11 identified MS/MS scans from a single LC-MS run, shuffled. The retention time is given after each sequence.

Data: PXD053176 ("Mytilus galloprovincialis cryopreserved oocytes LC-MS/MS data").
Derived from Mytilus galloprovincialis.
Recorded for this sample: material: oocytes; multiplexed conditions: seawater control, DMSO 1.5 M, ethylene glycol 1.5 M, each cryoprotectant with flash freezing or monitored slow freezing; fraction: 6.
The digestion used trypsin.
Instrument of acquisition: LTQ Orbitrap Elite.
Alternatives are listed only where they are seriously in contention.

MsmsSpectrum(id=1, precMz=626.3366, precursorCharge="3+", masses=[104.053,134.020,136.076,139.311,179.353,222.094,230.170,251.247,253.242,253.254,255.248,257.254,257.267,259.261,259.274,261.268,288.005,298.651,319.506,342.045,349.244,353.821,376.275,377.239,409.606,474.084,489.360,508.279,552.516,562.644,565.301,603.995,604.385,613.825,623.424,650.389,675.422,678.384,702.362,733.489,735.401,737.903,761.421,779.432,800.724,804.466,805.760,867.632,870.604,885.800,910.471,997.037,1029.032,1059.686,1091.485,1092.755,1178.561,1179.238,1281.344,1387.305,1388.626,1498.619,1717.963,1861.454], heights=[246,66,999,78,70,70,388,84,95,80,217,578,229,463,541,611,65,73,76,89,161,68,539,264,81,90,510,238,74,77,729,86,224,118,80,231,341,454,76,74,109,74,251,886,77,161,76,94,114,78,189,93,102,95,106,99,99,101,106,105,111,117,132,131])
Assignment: (+229.16)-FMGITMYEADIK(+229.16) (high)
Assigned peaks: 136.076: immonium Y | 779.432: b_5 | 565.301: b_3 | 376.275: y_1 | 489.360: y_2 | 678.384: b_4 | 230.170: intact tag | 675.422: y_4 | 377.239: b_1 | 761.421: b_5-H2O | 104.053: immonium M | 508.279: b_2 | 650.389: a_4 | 604.385: y_3 | 910.471: b_6 | 349.244: a_1 | 804.466: y_5
Retention time: 160.0 min

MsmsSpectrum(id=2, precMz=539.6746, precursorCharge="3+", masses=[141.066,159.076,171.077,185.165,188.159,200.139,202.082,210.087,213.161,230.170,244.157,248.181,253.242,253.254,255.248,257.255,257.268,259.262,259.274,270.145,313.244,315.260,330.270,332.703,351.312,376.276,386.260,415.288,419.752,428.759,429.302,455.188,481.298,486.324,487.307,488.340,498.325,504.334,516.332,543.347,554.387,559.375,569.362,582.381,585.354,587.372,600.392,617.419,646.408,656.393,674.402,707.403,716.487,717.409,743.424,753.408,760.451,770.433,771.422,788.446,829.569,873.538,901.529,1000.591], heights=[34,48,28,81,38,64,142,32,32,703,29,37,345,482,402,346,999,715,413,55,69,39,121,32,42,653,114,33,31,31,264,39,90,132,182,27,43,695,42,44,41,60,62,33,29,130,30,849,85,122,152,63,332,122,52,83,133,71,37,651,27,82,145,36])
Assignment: AK(+229.16)GTSNIVLQK(+229.16) (high)
Assigned peaks: 617.419: y_3 | 230.170: intact tag | 504.334: y_2 | 376.276: y_1 | 788.446: b_6 | 716.487: y_4 | 429.302: b_2 | 487.307: y_2-NH3 | 674.402: b_5 | 901.529: b_7 | 202.082: int(SN) | 760.451: a_6 | 486.324: b_3 | 587.372: b_4 | 656.393: b_5-H2O | 646.408: a_5 | 873.538: a_7 | 185.165: int(IV-CO) | 770.433: b_6-H2O | 569.362: b_4-H2O | 559.375: a_4 | 159.076: int(GT) | 498.325: int(K(+229.16)GT-H2O) | 516.332: int(K(+229.16)GT) | 771.422: b_6-NH3 | 1000.591: b_8 | 141.066: int(GT-H2O) | 415.288: y_5^2 | 213.161: int(IV) | 600.392: y_3-NH3 | 244.157: y_2-NH3^2 | 829.569: y_5
Retention time: 75.2 min

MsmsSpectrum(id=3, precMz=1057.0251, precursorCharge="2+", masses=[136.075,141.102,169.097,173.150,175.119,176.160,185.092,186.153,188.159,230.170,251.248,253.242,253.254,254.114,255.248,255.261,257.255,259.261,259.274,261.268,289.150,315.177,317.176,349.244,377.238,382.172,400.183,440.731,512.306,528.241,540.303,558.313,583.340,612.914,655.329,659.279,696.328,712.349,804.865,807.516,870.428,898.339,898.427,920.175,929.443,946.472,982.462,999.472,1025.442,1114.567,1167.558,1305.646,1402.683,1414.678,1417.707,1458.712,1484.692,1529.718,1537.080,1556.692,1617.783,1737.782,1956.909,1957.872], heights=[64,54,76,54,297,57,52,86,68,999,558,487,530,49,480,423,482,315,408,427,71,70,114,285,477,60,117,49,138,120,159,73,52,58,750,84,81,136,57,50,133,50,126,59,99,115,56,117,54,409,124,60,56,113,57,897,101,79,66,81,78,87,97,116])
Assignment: (+229.16)-FYN(+0.98)GWTPAPSSQQMIR (high)
Assigned peaks: 230.170: intact tag | 1458.712: y_13 | 655.329: b_3 | 377.238: b_1 | 1114.567: y_10 | 175.119: y_1 | 349.244: a_1 | 540.303: b_2 | 512.306: a_2 | 712.349: b_4 | 870.428: a_5 | 898.427: b_5 | 1167.558: b_8 | 528.241: int(PSSQQ) | 400.183: int(PSSQ) | 999.472: b_6 | 946.472: y_8 | 929.443: y_8-NH3 | 659.279: int(PSSQQM) | 1556.692: y_14-NH3 | 136.075: immonium Y | 982.462: b_6-NH3
Retention time: 139.5 min

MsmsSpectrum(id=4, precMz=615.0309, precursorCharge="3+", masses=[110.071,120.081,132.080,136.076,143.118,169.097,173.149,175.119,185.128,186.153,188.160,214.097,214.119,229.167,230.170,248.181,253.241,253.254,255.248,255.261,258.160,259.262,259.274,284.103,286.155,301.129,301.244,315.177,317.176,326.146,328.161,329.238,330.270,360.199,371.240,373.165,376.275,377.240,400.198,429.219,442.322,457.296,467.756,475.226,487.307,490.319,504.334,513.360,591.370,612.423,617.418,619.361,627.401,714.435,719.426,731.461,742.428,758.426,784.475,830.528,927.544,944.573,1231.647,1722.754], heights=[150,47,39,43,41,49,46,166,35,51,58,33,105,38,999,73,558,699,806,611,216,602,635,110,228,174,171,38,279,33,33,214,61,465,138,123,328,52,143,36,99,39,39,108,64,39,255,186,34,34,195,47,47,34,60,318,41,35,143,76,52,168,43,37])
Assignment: (+229.16)-VLAVGDLNK(+229.16)N(+0.98)GQR (high)
Assigned peaks: 230.170: intact tag | 360.199: y_3 | 329.238: b_1 | 513.360: b_3 | 301.244: a_1 | 175.119: y_1 | 784.475: b_6 | 475.226: y_4 | 442.322: b_2 | 1231.647: y_9 | 612.423: b_4
Retention time: 102.2 min

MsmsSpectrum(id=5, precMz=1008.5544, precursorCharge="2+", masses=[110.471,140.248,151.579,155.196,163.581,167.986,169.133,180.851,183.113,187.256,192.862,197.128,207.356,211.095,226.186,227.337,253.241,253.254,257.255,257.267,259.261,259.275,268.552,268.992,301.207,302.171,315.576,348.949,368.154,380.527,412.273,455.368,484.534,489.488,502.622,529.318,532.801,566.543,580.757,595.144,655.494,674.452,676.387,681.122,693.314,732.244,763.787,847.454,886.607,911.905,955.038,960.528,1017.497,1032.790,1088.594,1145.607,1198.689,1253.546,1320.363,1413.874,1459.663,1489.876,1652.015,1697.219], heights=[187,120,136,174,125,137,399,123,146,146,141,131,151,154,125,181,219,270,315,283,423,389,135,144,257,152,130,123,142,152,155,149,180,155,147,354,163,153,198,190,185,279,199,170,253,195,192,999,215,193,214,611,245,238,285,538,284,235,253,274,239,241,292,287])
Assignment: (+229.16)-ALDFGNLQGLQVTQPVS (high)
Assigned peaks: 847.454: b_6 | 960.528: b_7 | 1145.607: b_9 | 529.318: b_3 | 1088.594: b_8 | 301.207: b_1 | 676.387: b_4 | 302.171: y_3
Retention time: 177.7 min

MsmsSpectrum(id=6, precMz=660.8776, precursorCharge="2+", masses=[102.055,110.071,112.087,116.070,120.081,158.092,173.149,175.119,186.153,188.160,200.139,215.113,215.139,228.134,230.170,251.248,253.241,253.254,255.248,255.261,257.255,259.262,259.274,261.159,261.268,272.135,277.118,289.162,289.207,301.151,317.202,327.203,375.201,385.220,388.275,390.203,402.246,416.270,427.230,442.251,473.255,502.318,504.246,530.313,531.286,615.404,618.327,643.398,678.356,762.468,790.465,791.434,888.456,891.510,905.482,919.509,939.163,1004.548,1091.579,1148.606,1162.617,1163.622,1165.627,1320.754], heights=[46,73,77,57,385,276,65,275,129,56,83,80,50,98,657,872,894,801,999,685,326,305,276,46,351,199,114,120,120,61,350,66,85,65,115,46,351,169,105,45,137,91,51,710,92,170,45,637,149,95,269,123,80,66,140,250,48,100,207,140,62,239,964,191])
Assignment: (+229.16)-SVNLFELGGR (high)
Assigned peaks: 530.313: b_3 | 230.170: intact tag | 643.398: b_4 | 120.081: immonium F | 402.246: y_4 | 317.202: b_1 | 158.092: y_1-NH3 | 175.119: y_1 | 790.465: b_5 | 919.509: b_6 | 272.135: y_3-NH3 | 1320.754: precursor | 615.404: a_4 | 416.270: b_2 | 678.356: y_6 | 905.482: y_8 | 791.434: y_7 | 289.162: y_3 | 289.207: a_1 | 388.275: a_2 | 1004.548: y_9 | 228.134: int(LGG) | 762.468: a_5 | 531.286: y_5 | 502.318: a_3 | 375.201: int(NLF) | 215.113: y_2-NH3 | 888.456: y_8-NH3 | 112.087: immonium R-NH3 | 891.510: a_6 | 327.203: int(VNL) | 385.220: y_4-NH3 | 504.246: int(NLFE) | 390.203: int(LFE) | 102.055: immonium E
Retention time: 131.3 min

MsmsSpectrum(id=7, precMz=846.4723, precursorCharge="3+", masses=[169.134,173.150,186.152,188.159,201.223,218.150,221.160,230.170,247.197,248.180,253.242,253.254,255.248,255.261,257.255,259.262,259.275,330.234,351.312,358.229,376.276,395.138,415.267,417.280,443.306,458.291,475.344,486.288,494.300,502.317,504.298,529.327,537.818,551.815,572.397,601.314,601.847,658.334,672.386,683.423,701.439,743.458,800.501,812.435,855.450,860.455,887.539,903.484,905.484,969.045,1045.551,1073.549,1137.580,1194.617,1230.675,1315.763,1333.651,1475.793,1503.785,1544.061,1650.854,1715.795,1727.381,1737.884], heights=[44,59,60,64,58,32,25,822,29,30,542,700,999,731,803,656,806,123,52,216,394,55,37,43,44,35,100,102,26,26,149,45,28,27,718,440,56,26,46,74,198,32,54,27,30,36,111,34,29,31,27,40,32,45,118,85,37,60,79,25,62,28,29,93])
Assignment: (+229.16)-QQN(+0.98)GK(+229.16)SQIC(+57.02)FSVEPVK(+229.16) (high)
Assigned peaks: 230.170: intact tag | 572.397: y_3 | 601.314: b_3 | 376.276: y_1 | 358.229: b_1 | 701.439: y_4 | 330.234: a_1 | 1230.675: b_7 | 887.539: y_6 | 486.288: b_2 | 475.344: y_2 | 1737.884: b_11 | 1503.785: b_9 | 683.423: y_4-H2O | 1650.854: b_10 | 1475.793: a_9 | 395.138: int(C(+57.02)FS) | 800.501: y_5 | 672.386: b_8^2 | 1194.617: y_8 | 860.455: b_11-H2O^2 | 458.291: a_2 | 969.045: y_13^2 | 551.815: b_6^2 | 502.317: int(GK(+229.16)S) | 658.334: b_4
Retention time: 112.4 min

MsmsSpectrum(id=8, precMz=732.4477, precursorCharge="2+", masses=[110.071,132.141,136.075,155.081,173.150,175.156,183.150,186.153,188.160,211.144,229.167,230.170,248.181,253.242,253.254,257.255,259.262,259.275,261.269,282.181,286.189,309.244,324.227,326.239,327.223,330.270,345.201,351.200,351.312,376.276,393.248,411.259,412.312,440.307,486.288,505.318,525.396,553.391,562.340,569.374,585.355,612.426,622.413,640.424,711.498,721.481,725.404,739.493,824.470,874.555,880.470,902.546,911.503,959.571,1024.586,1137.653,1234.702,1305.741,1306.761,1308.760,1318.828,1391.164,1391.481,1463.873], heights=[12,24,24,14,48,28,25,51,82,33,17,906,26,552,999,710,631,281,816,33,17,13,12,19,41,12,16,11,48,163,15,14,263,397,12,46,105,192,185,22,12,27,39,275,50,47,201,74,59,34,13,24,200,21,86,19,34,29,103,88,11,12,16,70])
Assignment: (+229.16)-PLISVYGEK(+229.16) (high)
Assigned peaks: 230.170: intact tag | 440.307: b_2 | 640.424: b_4 | 412.312: a_2 | 725.404: y_4 | 911.503: y_6 | 553.391: b_3 | 562.340: y_3 | 376.276: y_1 | 525.396: a_3 | 1024.586: y_7 | 739.493: b_5 | 824.470: y_5 | 711.498: a_5 | 721.481: b_5-H2O | 505.318: y_2 | 327.223: b_1 | 622.413: b_4-H2O | 612.426: a_4 | 136.075: immonium Y | 959.571: b_7
Retention time: 121.5 min

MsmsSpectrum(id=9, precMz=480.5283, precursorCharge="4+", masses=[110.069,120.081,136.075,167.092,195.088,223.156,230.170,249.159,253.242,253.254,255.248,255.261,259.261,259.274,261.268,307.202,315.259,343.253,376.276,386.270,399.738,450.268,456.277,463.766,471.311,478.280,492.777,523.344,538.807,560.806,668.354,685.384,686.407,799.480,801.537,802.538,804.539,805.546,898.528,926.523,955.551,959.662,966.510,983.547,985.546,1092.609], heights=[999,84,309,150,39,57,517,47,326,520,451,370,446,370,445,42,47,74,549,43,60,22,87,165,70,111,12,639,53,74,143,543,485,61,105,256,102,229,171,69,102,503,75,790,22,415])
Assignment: (+229.16)-RSPN(+0.98)LQGHIYFK(+229.16) (fairly high)
Assigned peaks: 110.069: immonium H | 983.547: b_7 | 523.344: y_2 | 376.276: y_1 | 685.384: b_4 | 230.170: intact tag | 686.407: y_3 | 136.075: immonium Y | 898.528: a_6 | 463.766: b_6^2 | 167.092: int(GH-CO) | 668.354: b_4-NH3 | 955.551: a_7 | 456.277: b_2-NH3 | 120.081: immonium F | 560.806: b_8^2 | 926.523: b_6 | 399.738: b_5^2 | 386.270: b_1 | 195.088: int(GH)
Retention time: 90.3 min

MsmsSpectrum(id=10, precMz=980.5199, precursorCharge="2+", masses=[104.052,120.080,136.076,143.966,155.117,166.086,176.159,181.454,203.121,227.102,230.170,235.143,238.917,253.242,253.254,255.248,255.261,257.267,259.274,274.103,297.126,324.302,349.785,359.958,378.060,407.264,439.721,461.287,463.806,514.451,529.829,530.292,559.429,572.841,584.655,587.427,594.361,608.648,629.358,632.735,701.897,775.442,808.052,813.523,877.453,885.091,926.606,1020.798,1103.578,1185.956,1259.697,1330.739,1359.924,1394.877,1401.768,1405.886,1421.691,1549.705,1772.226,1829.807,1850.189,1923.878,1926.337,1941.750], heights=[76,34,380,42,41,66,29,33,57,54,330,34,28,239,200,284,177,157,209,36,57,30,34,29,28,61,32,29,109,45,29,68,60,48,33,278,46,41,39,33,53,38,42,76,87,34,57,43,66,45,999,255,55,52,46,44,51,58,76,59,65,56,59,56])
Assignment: (+229.16)-K(+229.16)PEIMSDAAYVMF (high)
Assigned peaks: 1259.697: b_7 | 136.076: immonium Y | 230.170: intact tag | 587.427: b_1 | 1330.739: b_8 | 813.523: b_3 | 104.052: immonium M | 166.086: y_1 | 559.429: a_1 | 926.606: b_4 | 297.126: y_2 | 572.841: b_6^2 | 1401.768: b_9 | 274.103: int(SDA) | 120.080: immonium F
Retention time: 163.8 min

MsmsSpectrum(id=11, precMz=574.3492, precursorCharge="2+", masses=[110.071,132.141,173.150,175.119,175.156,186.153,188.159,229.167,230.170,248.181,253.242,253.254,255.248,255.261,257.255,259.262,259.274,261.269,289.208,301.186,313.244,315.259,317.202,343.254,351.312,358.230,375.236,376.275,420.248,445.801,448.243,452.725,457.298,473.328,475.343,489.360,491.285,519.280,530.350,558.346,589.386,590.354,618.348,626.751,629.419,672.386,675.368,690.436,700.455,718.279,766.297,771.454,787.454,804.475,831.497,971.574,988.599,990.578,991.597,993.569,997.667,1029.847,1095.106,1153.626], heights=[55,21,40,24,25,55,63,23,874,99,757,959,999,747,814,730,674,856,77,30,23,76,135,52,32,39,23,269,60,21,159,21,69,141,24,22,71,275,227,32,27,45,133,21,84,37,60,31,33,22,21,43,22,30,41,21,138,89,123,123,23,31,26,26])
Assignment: (+229.16)-SMAVGPK(+229.16) (high)
Assigned peaks: 230.170: intact tag | 519.280: b_3 | 376.275: y_1 | 530.350: y_3 | 448.243: b_2 | 473.328: y_2 | 317.202: b_1 | 618.348: b_4 | 629.419: y_4 | 289.208: a_1 | 491.285: a_3 | 420.248: a_2 | 675.368: b_5 | 590.354: a_4 | 831.497: y_6 | 700.455: y_5
Retention time: 76.7 min